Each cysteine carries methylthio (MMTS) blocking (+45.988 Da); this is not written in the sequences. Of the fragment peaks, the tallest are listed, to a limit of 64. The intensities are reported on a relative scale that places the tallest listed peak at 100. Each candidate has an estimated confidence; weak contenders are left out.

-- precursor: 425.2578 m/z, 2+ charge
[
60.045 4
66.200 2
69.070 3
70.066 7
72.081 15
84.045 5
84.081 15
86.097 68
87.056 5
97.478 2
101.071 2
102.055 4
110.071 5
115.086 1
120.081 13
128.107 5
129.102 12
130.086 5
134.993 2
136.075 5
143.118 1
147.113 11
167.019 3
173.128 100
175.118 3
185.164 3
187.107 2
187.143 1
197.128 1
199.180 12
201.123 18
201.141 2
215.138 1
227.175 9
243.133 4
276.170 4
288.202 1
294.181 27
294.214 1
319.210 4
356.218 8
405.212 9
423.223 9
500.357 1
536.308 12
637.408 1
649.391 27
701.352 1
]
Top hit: SIIIEFK - near certain, 98%
Elemental formula: C41H68N8O11 | Monoisotopic mass: 848.5008 Da | Mass error: +0.3 ppm | Share of listed intensity explained: 83% | Protein: RNA-binding protein NAB6 (NAB6, Q03735) | Measured neutral mass: 848.501 Da | Stretches of unproven order: S1-I2
Marked peaks: 60.045 is a(1), 84.045 is E-H2O immonium, 84.081 is K-NH3 immonium, 86.097 is L/I immonium, 102.055 is E immonium, 120.081 is F immonium, 129.102 is y(1)-H2O, 130.086 is y(1)-NH3, 147.113 is y(1), 173.128 is a(2), 199.180 is int(II-CO), 201.123 is b(2), 215.138 is int(IE-CO), 227.175 is int(II), 243.133 is int(IE), 276.170 is y(2)-H2O, 294.181 is y(2), 356.218 is int(IIE), 405.212 is y(3)-H2O, 423.223 is y(3), 536.308 is y(4), 649.391 is y(5)

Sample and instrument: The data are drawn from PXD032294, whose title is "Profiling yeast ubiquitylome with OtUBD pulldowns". Organism of origin: Saccharomyces cerevisiae. Experimental condition: material: whole cell lysate, affinity pulldown eluate; medium: YPD; time: mid-exponential phase. enzyme=trypsin. Measurements were performed with Q Exactive as the instrument.